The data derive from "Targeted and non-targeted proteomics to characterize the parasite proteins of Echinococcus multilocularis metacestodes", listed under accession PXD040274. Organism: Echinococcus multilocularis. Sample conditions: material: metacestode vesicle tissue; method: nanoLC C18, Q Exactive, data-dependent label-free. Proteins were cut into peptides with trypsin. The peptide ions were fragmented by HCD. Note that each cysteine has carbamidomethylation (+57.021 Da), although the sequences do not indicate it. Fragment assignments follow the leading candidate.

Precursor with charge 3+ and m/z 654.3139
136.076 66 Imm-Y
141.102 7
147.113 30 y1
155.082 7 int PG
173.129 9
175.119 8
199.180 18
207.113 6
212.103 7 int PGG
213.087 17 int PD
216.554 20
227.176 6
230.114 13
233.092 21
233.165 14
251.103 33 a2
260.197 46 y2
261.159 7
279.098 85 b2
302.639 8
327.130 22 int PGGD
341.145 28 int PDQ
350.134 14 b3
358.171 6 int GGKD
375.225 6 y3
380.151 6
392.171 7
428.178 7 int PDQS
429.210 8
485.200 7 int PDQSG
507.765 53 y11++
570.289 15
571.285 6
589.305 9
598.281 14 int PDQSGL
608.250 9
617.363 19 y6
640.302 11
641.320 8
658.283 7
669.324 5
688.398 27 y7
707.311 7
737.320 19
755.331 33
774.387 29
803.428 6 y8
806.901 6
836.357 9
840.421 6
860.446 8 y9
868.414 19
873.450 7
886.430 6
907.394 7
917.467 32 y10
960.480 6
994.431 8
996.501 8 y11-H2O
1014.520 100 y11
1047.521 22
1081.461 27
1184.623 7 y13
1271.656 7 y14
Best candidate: YDAPDQSGLPGGDAGGKDIK, probability 0.99
Modifications: none | Elemental formula: C83H129N23O32 | Monoisotopic mass: 1959.9174 Da | Error: +1.3 ppm | Share of listed intensity explained: 60% | Backbone bonds with an ion: 13 of 19 | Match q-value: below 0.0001 | From protein: Kinesin light chain (EmuJ_000211900, A0A087W1F0) | Species: Echinococcus multilocularis | Observed mass: 1959.920 Da | Stretches of unproven order: Y1-D2, P4-Q6, G8-L9, G15-K17
Further peaks fit a co-eluting peptide: LLSSAEVTDCGR (2+, m/z 654.32): 175.119: y1, 227.176: b2, 392.171: y3, 707.311: y6, 836.357: y7, 907.394: y8, 994.431: y9, 1081.461: y10